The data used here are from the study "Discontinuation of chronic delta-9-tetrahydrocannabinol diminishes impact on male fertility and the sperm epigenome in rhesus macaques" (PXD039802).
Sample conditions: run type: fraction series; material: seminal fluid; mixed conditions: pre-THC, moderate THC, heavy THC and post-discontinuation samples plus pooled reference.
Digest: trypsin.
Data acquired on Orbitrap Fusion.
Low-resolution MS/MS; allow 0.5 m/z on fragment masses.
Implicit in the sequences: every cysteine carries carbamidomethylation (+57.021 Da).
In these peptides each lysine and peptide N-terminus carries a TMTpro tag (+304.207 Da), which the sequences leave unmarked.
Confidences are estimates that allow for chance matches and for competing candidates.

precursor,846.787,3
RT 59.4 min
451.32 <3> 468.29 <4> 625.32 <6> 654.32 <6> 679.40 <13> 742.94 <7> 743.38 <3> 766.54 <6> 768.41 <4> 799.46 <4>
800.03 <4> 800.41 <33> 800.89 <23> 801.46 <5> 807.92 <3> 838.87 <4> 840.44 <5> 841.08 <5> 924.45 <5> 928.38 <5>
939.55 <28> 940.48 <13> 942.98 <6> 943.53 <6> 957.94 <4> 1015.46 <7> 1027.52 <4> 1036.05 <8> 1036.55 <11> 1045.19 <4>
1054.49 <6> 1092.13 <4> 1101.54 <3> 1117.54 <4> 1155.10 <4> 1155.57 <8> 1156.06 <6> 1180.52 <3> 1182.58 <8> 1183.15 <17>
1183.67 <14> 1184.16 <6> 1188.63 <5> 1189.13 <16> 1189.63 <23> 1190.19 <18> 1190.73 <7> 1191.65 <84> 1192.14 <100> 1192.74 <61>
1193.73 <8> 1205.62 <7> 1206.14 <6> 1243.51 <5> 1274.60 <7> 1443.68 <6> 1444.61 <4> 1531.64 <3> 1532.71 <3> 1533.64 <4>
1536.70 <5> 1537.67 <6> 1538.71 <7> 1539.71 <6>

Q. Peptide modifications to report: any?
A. No, there is none to report.

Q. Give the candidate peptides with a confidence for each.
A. YGENGVQKDVSQSSIYR (0.99)

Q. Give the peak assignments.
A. 451.32 (y3), 468.29 (b1), 625.32 (y5), 654.32 (b3), 742.94 (b8^2+), 768.41 (b4), 800.41 (b9^2+), 807.92 (y11^2+), 840.44 (y7), 924.45 (b6), 939.55 (y8), 940.48 (y8 isotope), 942.98 (y14^2+), 1054.49 (y9), 1182.58 (b16^2+)